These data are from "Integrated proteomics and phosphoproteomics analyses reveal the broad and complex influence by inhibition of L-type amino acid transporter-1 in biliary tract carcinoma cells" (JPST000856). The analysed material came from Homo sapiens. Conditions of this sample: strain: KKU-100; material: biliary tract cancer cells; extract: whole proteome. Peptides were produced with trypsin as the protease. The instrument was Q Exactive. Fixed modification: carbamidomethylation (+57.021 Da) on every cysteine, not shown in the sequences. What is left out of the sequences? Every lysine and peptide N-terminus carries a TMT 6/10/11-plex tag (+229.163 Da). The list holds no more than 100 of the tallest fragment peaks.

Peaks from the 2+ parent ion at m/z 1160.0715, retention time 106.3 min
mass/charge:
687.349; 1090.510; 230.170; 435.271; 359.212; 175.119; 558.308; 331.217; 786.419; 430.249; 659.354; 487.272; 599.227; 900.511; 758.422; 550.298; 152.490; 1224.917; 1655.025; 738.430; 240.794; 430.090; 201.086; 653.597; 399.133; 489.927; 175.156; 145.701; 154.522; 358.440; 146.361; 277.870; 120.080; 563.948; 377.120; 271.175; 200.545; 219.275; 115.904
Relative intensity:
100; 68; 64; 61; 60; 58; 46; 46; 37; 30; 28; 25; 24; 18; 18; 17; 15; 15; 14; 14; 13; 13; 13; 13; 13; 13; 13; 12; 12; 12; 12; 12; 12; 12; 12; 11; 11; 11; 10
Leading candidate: EAGAEVLSAGDGPGAEEDFLR
Certainty: almost certain, 99%
Also possible: -
Modified residues: only the fixed ones; Chemical formula: C96[13C]4H156N25[15N]O37; Mass error: +2.4 ppm; Protein's organism: Homo sapiens; Observed mass: 2318.128 Da
Matched peaks: b5+ = 687.349; y10+ = 1090.510; intact tag = 230.170; y3+ = 435.271; b1+ = 359.212; y1+ = 175.119; b4+ = 558.308; a1+ = 331.217; b6+ = 786.419; b2+ = 430.249; a5+ = 659.354; b3+ = 487.272; int(PGAEED) = 599.227; a6+ = 758.422; y4+ = 550.298; int(AE) = 201.086; F immonium = 120.080; y2-NH3+ = 271.175